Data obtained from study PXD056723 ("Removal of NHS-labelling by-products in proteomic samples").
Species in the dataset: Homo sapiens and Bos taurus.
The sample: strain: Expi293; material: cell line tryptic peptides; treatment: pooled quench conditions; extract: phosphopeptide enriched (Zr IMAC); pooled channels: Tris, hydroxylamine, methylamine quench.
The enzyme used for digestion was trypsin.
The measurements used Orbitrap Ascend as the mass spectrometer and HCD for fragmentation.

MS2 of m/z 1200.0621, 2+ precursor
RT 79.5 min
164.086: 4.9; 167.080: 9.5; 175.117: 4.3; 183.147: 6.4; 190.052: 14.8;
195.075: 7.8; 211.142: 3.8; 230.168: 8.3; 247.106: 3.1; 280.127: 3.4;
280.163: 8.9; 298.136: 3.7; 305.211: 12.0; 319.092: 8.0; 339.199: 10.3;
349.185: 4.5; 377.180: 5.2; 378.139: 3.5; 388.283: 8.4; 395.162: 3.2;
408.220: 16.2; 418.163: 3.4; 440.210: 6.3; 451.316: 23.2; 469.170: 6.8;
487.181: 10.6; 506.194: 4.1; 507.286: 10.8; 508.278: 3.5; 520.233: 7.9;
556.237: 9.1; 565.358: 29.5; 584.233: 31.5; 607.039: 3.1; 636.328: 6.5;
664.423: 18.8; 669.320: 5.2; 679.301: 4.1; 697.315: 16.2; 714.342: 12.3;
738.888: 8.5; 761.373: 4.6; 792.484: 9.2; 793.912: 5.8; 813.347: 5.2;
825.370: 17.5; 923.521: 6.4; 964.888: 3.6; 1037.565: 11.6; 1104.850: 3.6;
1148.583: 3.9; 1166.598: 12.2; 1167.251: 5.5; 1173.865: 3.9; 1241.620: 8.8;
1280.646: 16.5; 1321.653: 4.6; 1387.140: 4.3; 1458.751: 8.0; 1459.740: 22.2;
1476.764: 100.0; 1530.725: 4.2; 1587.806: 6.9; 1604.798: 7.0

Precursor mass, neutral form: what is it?
The value is 2398.110 Da, the product of (m/z − 1.00728) and 2.

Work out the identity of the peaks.
| m/z | ion |
|---|---|
| 451.316 | y1 +K(tmtpro) |
| 565.358 | y2 +N |
| 664.423 | y3 +V |
| 792.484 | y4 +Q |
| 923.521 | y5 +M |
| 1037.565 | y6 +N |
| 1166.598 | y7 +E |
| 1280.646 | y8 +N |
| 1476.764 | y10 +PV |
| 738.888 | y10(2+) |
| 190.052 | b1 +(ac)-M(ox) |
| 319.092 | b2 +E |
| 418.163 | b3 +V |
| 1148.583 | y7-H2O |
| 1458.751 | y10-H2O |
| 1459.740 | y10-NH3 |
| 1587.806 | y11-NH3 |
| 793.912 | y11-H2O(2+) |
| 487.181 | b4-H3PO4 |
| 584.233 | b5-H3PO4 |
| 697.315 | b6-H3PO4 |
| 825.370 | b7-H3PO4 |
| 183.147 | internal PL-CO |
| 211.142 | internal PL |
| 339.199 | internal PLQ |
| 378.139 | internal S(ph)PL |
| 440.210 | internal PVNE |
| 506.194 | internal S(ph)PLQ |
| 305.211 | whole tag |

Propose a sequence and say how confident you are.
(ac)-M(ox)EVS(ph)PLQPVNENMQVNK(tmtpro), probability 0.99

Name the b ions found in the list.
b1, b2 and b3.

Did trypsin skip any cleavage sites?
Zero missed sites.

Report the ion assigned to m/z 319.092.
Peak at m/z 319.092, assigned b2: the first 2 residues (ME), charge 1+.